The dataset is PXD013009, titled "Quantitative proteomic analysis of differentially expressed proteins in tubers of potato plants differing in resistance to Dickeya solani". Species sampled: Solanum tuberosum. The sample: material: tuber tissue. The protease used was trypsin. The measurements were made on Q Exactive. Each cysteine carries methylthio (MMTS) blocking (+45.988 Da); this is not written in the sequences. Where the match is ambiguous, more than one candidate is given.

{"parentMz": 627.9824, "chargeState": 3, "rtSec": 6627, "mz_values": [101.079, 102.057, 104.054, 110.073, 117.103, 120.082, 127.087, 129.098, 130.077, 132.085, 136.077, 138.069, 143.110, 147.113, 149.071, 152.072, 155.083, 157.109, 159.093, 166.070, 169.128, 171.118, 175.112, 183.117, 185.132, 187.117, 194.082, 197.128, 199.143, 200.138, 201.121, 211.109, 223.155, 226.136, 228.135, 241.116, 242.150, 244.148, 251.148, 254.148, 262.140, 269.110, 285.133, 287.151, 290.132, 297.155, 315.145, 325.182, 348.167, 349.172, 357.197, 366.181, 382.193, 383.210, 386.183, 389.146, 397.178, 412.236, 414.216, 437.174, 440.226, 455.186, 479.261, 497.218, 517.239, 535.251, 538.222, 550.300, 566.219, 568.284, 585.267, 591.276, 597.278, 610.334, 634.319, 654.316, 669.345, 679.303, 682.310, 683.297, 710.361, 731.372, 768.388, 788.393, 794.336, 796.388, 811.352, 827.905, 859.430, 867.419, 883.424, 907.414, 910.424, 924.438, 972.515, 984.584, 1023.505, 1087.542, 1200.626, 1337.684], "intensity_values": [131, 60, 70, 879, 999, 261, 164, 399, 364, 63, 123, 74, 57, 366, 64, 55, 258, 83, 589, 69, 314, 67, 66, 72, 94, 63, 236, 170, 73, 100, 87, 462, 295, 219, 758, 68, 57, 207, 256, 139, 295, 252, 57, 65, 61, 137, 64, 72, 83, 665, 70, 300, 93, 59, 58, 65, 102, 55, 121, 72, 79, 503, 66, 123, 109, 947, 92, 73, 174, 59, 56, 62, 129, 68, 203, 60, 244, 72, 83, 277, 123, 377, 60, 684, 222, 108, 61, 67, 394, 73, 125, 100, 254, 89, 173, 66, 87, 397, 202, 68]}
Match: VQWMHIDLAGPVWSDK 0.99
Mods: none
Formula: C87H128N22O23S
Monoisotopic mass: 1880.9243 Da
Error: +0.5 ppm
Explained intensity: 60%
Bonds covered: 14 of 15
Precursor neutral mass: 1880.925 Da
Stretches of unproven order: V1-Q2
Matched peaks: y1 (147.113); y2 (262.140); y3 (349.172); y4 (535.251); y5 (634.319); y6 (731.372); y7 (788.393); y8 (859.430); y9 (972.515); y10 (1087.542); y11 (1200.626); y12 (1337.684); y12^2 (669.345); y14^2 (827.905); b2 (228.135); b3 (414.216); b5 (682.310); b7 (910.424); b8 (1023.505); y4-18 (517.239); y7-17^2 (386.183); y15-17^2 (883.424); b2-17 (211.109); a2 (200.138); a5 (654.316); internal GP-28 (127.087); internal GP (155.083); internal PV (197.128); internal HI-28 (223.155); internal LAG (242.150); internal HI (251.148); internal GPV (254.148); internal QW-28 (287.151); internal QW (315.145); internal MHI (382.193); internal PVW (383.210); internal WSD (389.146); internal GPVW (440.226); internal WMH (455.186); internal HIDL (479.261); internal MHID (497.218); internal PVWSD (585.267); M immonium (104.054); H immonium (110.073); W immonium (159.093)